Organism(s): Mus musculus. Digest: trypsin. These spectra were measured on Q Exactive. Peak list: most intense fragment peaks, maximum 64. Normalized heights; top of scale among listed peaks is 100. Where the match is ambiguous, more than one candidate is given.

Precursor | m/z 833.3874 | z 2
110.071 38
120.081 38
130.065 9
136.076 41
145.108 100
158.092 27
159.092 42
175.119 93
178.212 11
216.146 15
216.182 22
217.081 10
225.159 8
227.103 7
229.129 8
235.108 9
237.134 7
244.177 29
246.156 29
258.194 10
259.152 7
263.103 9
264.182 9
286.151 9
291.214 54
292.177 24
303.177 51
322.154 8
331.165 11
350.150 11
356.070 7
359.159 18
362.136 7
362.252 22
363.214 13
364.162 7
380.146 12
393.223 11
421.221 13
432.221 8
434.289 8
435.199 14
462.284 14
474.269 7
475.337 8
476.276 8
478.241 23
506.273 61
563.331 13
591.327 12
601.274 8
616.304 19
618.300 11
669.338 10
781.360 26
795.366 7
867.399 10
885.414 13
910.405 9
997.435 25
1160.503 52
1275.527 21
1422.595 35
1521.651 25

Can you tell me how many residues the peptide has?
It contains 12 residues.

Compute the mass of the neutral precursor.
1664.760 Da, the result of (m/z minus 1.00728) times 2.

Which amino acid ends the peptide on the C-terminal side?
Arginine, R.

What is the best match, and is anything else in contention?
(+144.10)-VFDYSEYWEGAR [high]

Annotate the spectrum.
175.119 y1
246.156 y2
303.177 y3
432.221 y4
618.300 y5
781.360 y6
910.405 y7
997.435 y8
1160.503 y9
1275.527 y10
1422.595 y11
244.177 b1
506.273 b3
669.338 b4
885.414 b6
158.092 y1-NH3
229.129 y2-NH3
286.151 y3-NH3
601.274 y5-NH3
867.399 b6-H2O
216.182 a1
217.081 int. SE
235.108 int. FD-CO
263.103 int. FD
322.154 int. YW-CO
350.150 int. YW
362.136 int. YSE-H2O
380.146 int. YSE
120.081 F immonium
136.076 Y immonium
159.092 W immonium
145.108 tag ion

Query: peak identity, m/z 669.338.
For m/z 669.338, the assignment is b4: the first 4 residues (VFDY), charge 1+.

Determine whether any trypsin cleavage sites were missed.
Zero missed sites.

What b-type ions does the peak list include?
b1, b3, b4 and b6.